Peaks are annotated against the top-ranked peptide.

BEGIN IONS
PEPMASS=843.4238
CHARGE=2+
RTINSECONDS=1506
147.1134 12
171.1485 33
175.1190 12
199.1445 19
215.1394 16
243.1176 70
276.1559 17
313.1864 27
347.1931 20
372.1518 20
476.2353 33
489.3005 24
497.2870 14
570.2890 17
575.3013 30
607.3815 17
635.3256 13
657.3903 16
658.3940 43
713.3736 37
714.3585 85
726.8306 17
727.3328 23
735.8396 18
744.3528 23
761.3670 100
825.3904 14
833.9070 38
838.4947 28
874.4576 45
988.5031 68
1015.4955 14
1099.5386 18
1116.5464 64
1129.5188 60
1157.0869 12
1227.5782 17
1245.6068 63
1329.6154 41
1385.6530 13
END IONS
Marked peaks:
mz,ion
761.3670,y7
988.5031,y9
1116.5464,y10
1245.6068,y11
874.4576,y8
476.2353,y4
171.1485,a2
575.3013,y5
313.1864,b3
744.3528,y13(2+)
372.1518,internal-NQE
347.1931,y3
199.1445,b2
735.8396,y13-NH3(2+)
1099.5386,y10-NH3
570.2890,b5
276.1559,y2
1227.5782,y11-H2O
147.1134,y1
Top candidate: VVNQEQNLGEVEAEK
Certainty: 99%
Mods: none | Precursor error: +3.7 ppm | Cleavages seen: 12 of 14 | Neutral mass: 1684.833 Da

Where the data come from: The sample analysed here came from Arabidopsis thaliana. Arabidopsis cell cultures expressing GSrhino-tagged baits; GSrhino affinity pull-down, on-bead tryptic digestion; LC-MS/MS on Q Exactive; NSAF-based filtering against a control AP-MS dataset. The sample: material: cell suspension culture; extract: GSrhino affinity purification, on-bead digest. For digestion, trypsin was used. Spectra from Q Exactive.